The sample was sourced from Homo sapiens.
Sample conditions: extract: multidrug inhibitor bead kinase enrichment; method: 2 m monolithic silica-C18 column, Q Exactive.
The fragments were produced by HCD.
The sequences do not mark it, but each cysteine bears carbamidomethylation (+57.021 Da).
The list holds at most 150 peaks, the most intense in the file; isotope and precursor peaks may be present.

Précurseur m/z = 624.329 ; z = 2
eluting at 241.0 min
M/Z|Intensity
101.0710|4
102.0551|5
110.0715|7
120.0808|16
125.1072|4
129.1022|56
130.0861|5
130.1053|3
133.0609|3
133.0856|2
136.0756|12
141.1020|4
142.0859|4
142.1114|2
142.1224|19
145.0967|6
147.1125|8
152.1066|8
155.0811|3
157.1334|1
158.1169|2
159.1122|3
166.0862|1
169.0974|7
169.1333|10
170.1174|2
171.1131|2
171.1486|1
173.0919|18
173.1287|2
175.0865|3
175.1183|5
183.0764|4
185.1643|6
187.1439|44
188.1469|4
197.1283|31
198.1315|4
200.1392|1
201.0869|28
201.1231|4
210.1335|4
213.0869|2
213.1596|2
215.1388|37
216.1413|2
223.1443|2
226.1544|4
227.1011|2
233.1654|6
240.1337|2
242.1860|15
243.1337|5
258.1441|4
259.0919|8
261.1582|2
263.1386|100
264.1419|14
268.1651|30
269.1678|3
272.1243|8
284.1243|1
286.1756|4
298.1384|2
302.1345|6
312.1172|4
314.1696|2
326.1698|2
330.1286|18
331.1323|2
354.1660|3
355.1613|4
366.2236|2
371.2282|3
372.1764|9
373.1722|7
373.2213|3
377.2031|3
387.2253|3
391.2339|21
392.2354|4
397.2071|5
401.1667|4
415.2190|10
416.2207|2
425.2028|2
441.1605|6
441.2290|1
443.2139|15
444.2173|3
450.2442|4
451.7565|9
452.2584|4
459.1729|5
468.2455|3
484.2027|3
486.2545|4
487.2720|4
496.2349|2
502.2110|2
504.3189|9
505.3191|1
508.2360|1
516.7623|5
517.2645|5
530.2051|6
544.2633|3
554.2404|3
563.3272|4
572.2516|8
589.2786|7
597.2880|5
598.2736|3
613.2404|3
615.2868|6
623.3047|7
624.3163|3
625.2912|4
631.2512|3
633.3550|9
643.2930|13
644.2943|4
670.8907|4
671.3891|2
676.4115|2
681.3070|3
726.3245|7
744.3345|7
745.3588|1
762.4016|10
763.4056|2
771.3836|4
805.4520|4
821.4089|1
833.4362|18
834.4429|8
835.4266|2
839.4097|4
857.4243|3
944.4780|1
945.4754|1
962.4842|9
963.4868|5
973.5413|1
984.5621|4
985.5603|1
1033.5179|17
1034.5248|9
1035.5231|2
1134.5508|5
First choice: LTAEAEELKPF
Probability correct: 99%
Bonds covered: 10 of 10
Protein's organism: Homo sapiens
Stretches of unproven order: none
Peak labels:
m/z 102.0551: imm E
m/z 120.0808: imm F
m/z 145.0967: int. TA-CO
m/z 155.0811: int. TA-H2O
m/z 166.0862: y1
m/z 173.0919: int. TA
m/z 183.0764: int. AE-H2O
m/z 187.1439: a2
m/z 188.1469: a2 isotope
m/z 197.1283: b2-H2O
m/z 198.1315: b2-H2O isotope
m/z 201.0869: int. AE
m/z 215.1388: b2
m/z 216.1413: b2 isotope
m/z 226.1544: int. KP
m/z 242.1860: int. LK
m/z 243.1337: int. EL
m/z 259.0919: int. EE
m/z 263.1386: y2
m/z 264.1419: y2 isotope
m/z 268.1651: b3-H2O
m/z 269.1678: b3-H2O isotope
m/z 272.1243: int. AEA
m/z 284.1243: int. TAE-H2O
m/z 286.1756: b3
m/z 302.1345: int. TAE
m/z 312.1172: int. EAE-H2O
m/z 330.1286: int. EAE
m/z 331.1323: int. EAE isotope
m/z 354.1660: int. EEL-H2O
m/z 371.2282: int. ELK
m/z 372.1764: int. EEL
m/z 373.1722: int. TAEA
m/z 373.2213: y3-H2O
m/z 387.2253: a4
m/z 391.2339: y3
m/z 392.2354: y3 isotope
m/z 397.2071: b4-H2O
m/z 401.1667: int. AEAE
m/z 415.2190: b4
m/z 416.2207: b4 isotope
m/z 443.2139: int. AEEL
m/z 444.2173: int. AEEL isotope
m/z 459.1729: int. EAEE
m/z 468.2455: b5-H2O
m/z 486.2545: b5
m/z 504.3189: y4
m/z 505.3191: y4 isotope
m/z 597.2880: b6-H2O
m/z 633.3550: y5
m/z 726.3245: b7-H2O
m/z 744.3345: b7
m/z 762.4016: y6
m/z 763.4056: y6 isotope
m/z 833.4362: y7
m/z 834.4429: y7 isotope
m/z 839.4097: b8-H2O
m/z 857.4243: b8
m/z 944.4780: y8-H2O
m/z 945.4754: y8-H2O isotope
m/z 962.4842: y8
m/z 963.4868: y8 isotope
m/z 1033.5179: y9
m/z 1034.5248: y9 isotope
m/z 1035.5231: y9 2nd isotope
m/z 1134.5508: y10